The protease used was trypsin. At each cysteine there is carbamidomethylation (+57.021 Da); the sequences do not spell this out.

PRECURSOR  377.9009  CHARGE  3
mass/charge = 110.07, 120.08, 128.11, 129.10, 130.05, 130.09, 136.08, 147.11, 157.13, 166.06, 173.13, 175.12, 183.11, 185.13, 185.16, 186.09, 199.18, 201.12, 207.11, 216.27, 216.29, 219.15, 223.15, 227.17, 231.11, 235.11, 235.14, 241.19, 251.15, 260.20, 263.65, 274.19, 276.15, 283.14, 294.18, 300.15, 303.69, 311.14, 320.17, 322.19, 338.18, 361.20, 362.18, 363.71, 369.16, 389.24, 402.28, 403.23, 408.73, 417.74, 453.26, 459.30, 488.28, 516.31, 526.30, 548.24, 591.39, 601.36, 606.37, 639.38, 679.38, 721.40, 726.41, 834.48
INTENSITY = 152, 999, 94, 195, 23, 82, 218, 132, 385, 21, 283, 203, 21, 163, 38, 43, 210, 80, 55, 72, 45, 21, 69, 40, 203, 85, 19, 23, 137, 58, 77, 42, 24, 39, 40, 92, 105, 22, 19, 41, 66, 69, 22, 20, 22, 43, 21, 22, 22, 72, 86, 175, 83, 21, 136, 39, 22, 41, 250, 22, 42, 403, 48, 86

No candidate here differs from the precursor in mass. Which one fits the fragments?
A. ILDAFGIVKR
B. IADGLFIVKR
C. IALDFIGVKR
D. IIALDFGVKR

Option D.

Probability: 99%
Fragment matches: {"y1": 175.12, "y3": 402.28, "y4": 459.30, "y5": 606.37, "y5(2+)": 303.69, "y6": 721.40, "y6(2+)": 361.20, "y7": 834.48, "y7(2+)": 417.74, "y8(2+)": 453.26, "b2": 227.17, "a2": 199.18, "int IA-28": 157.13, "int IA": 185.13, "int ALD": 300.15, "imm F": 120.08}